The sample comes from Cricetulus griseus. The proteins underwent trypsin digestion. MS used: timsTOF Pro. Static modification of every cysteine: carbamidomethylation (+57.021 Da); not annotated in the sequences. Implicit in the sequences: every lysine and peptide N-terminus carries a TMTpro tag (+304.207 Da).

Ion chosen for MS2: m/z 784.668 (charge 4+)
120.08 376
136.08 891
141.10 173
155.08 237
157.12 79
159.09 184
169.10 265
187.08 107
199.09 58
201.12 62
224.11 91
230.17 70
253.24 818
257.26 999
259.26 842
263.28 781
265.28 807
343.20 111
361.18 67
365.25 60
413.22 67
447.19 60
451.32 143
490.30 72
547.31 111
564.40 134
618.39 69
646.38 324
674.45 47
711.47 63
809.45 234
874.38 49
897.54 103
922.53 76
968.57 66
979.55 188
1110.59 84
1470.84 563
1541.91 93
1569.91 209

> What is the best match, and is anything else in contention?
{"GQGVYLGMPGCLPAYDALAGEFIK": "99%"}

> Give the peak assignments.
immonium F at 120.08, immonium Y at 136.08, internal-PAYD at 447.19, y1 at 451.32, b2 at 490.30, b3 at 547.31, y2 at 564.40, a4 at 618.39, b4 at 646.38, y3 at 711.47, b5 at 809.45, y5 at 897.54, b6 at 922.53, y6 at 968.57, b7 at 979.55, b8 at 1110.59

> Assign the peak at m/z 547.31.
The signal at m/z 547.31 is annotated b3: the first 3 residues (GQG), charge 1+.